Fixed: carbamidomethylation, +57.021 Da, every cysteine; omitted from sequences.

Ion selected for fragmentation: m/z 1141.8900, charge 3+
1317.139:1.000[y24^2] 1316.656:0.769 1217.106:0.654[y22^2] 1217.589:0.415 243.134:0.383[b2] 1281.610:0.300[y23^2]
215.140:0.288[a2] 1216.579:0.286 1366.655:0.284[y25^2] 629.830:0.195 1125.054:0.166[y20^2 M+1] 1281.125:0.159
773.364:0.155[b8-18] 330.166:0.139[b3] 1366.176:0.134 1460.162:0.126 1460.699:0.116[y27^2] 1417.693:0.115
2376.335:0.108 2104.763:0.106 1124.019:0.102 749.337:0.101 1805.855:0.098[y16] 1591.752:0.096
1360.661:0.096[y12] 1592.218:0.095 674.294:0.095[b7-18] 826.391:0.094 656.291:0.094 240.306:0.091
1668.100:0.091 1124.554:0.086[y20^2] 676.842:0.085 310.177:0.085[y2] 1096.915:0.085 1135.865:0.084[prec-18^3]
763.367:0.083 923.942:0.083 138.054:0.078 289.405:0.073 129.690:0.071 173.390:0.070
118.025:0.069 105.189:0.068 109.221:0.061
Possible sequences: {"IESSSSTVAEGQTLDLSCVVAGQAHAQ[Deamidated]VTWYK": 0.45, "IESSSSTVAEGQTLDLSCVVAGQ[Deamidated]AHAQVTWYK": 0.40}
The fragments leave the site open.
Protein: Basement membrane-specific heparan sulfate proteoglycan core protein (HSPG2, P98160); Protein positions: 2249-2280; Protein's organism: Homo sapiens

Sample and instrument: The sample under study is from Homo sapiens. Sample details: material: formalin-fixed paraffin-embedded tumor tissue; clinical group: diffuse large B-cell lymphoma; mixed: patient tumor and super-SILAC cell line standard; extract: tryptic peptides, strong anion exchange fractionation. The protease here was trypsin. Peptide fragmentation: HCD.